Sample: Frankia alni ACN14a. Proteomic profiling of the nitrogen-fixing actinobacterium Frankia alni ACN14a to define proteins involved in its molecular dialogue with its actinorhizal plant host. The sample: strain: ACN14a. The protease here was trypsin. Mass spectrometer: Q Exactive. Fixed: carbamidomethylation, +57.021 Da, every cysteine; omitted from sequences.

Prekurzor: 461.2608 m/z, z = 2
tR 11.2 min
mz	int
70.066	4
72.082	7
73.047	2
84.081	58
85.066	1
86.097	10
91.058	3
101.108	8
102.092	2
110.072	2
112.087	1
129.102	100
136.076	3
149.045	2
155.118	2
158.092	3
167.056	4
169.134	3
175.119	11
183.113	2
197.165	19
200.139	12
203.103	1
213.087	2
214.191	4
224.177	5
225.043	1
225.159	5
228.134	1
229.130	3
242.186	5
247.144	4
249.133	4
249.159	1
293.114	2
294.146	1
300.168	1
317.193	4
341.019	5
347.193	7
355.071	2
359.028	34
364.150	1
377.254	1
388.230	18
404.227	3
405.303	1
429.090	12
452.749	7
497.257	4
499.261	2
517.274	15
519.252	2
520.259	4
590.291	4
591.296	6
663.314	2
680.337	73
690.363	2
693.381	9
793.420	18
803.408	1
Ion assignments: y1 +R 175.119 | y3 +AA 317.193 | y4 +A 388.230 | y5 +E 517.274 | y6 +Y 680.337 | y7 +I 793.420 | b2 +KI 242.186 | y1-17 158.092 | y2-17 229.130 | y3-17 300.168 | y5-18 499.261 | y6-17 663.314 | b2-18 224.177 | b2-17 225.159 | a1 101.108 | a2 214.191 | a3 377.254 | prec-17^2 452.749 | internal YEA 364.150 | imm. K-17 84.081 | imm. L/I 86.097 | imm. R-17 112.087 | imm. Y 136.076
Candidate: KIYEAAAR
Match probability: 99%
Modifications: none
Formula: C41H68N12O12
Calculated monoisotopic mass: 920.5080 Da
Precursor error: -1.0 ppm
Intensity explained: 48%
Backbone bonds with an ion: 6 of 7
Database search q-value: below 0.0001
Order not shown by the fragments: none